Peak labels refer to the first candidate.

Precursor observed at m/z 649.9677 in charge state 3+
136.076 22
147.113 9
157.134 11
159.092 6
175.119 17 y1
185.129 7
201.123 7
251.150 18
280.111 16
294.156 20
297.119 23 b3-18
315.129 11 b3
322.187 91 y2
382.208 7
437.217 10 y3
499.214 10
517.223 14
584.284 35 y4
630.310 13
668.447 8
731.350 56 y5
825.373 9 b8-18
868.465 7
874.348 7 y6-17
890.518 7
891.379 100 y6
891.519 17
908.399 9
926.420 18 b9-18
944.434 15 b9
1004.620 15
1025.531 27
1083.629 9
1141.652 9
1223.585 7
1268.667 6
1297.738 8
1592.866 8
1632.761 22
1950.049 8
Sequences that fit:
  EGQIKDGDTIC(+57.02)FFDFR 0.99
Molecular formula: C86H126N22O28S
Matched intensity: 54%
Backbone bonds with an ion: 8 of 15
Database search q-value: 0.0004
Stretches of unproven order: E1-Q3, I4-T9

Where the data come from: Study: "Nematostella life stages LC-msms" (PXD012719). This sample is of Nematostella vectensis origin. Protease for the digest: trypsin. The mass spectrometer used for acquisition was Q Exactive. Charge deconvolution was applied to those fragments whose charge was readable.